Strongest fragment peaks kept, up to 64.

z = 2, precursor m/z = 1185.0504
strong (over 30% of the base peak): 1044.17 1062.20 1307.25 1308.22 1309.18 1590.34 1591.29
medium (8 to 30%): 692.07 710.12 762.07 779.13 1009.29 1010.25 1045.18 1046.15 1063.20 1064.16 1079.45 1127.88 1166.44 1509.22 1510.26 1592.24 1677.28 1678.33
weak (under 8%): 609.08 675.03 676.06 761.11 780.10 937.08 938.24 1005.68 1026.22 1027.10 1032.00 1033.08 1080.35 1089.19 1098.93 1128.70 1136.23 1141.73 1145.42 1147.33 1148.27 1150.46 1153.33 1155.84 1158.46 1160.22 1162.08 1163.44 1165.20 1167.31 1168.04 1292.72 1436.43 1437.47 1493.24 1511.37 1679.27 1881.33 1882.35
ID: NPFEGFSPSVPSGENLTFADEK (99%)
Elemental formula: C106H153N25O37; Calculated mass: 2368.0859 Da; Order not shown by the fragments: E4-F6, P8-V10, P11-L16, F18-K22
Peak identities: 609.08 y5, 675.03 b6-NH3, 692.07 b6, 710.12 y6, 761.11 b7-H2O, 762.07 b7-NH3, 779.13 b7, 780.10 b7 iso1, 1005.68 y19²⁺, 1044.17 b10-H2O, 1062.20 b10, 1063.20 b10 iso1, 1079.45 y20²⁺, 1127.88 y21²⁺, 1307.25 y12, 1308.22 y12 iso1, 1590.34 y15, 1591.29 y15 iso1

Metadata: Untargeted LC-MS runs of samples labelled Opuntia (prickly pear cactus), in two groups coded E and EndoR that were acquired on different occasions. Digestion of the proteins employed trypsin. Frag. method: CID. Low-resolution MS/MS; allow 0.5 m/z on fragment masses.